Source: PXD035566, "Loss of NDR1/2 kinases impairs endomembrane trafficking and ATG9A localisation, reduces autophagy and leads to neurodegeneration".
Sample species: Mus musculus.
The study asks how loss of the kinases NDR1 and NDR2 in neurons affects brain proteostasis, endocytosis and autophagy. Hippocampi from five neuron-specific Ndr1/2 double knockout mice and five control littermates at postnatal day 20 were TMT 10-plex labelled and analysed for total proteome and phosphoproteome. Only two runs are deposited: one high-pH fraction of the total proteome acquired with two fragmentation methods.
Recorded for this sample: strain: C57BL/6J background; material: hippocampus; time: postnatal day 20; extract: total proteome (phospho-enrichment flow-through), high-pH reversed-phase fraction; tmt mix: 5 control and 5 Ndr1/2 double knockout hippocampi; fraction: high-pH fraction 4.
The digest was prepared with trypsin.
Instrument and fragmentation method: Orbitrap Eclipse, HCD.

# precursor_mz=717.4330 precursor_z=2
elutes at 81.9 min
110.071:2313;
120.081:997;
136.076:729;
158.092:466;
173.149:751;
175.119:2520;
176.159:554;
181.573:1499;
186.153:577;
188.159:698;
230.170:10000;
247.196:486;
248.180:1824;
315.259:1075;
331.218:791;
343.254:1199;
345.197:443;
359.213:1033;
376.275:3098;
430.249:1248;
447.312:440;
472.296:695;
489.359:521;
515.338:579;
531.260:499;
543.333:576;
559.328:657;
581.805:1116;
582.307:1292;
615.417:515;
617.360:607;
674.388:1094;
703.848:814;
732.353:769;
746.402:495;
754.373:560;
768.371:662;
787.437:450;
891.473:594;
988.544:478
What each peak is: y1 376.275, y2 489.359, b1 343.254, b2 472.296, b3 559.328, b5 787.437, a1 315.259, whole tag 230.170
Best match: (+229.16)-IESVETGLK(+229.16)
Confidence in the match: 0.99
Elemental formula: C58[13C]8H114N12[15N]2O20
Monoisotopic mass: 1432.8543 Da
Cleavages seen: 6 of 8
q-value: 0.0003
Observed mass: 1432.851 Da